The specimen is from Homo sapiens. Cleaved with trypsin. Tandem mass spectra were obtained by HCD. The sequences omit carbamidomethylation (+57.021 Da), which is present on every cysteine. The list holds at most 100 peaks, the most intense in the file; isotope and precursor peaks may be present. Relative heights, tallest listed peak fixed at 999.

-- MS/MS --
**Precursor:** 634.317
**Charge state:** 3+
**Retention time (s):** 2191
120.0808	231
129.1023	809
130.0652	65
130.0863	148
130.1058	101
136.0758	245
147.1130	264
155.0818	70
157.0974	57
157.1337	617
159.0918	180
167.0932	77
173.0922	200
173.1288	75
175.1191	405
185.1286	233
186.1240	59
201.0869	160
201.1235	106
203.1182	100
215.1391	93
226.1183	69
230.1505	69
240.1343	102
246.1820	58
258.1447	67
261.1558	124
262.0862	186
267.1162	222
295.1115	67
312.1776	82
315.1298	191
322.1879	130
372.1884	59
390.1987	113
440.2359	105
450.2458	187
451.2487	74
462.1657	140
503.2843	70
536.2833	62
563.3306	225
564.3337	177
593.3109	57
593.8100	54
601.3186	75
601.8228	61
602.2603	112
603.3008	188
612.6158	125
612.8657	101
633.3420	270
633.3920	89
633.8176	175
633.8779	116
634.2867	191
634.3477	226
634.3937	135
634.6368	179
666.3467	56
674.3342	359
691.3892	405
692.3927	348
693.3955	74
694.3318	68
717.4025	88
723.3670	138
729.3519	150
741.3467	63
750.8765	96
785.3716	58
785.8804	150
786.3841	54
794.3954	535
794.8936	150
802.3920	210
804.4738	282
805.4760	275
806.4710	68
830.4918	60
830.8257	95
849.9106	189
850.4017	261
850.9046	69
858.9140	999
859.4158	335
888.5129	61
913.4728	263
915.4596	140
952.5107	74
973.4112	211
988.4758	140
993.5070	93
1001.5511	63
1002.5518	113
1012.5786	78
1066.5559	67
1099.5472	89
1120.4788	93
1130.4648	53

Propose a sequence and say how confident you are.
ALESLRQDWQAYQHR, 99%

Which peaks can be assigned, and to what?
y1+ at 175.1191 | y2+ at 312.1776 | y3+ at 440.2359 | y4+ at 603.3008 | y5+ at 674.3342 | y6+ at 802.3920 | y7+ at 988.4758 | y10++ at 694.3318 | y11++ at 750.8765 | y12++ at 794.3954 | y13++ at 858.9140 | y14++ at 915.4596 | b2+ at 185.1286 | b8+ at 913.4728 | b9+ at 1099.5472 | y6-NH3+ at 785.3716 | y12-NH3++ at 785.8804 | y13-H2O++ at 849.9106 | y13-NH3++ at 850.4017 | a2+ at 157.1337 | internal SL-CO at 173.1288 | internal SL at 201.1235 | imm Y at 136.0758 | imm W at 159.0918 | y12-NH3++ M+1 at 786.3841 | y12++ M+1 at 794.8936 | y13-NH3++ M+1 at 850.9046 | y13++ M+1 at 859.4158

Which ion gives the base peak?
Peak at m/z 858.9140, assigned y13++: the last 13 residues (ESLRQDWQAYQHR), charge 2+.

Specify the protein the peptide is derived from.
Nesprin-1 (SYNE1, Q8NF91), residues 3571 to 3585.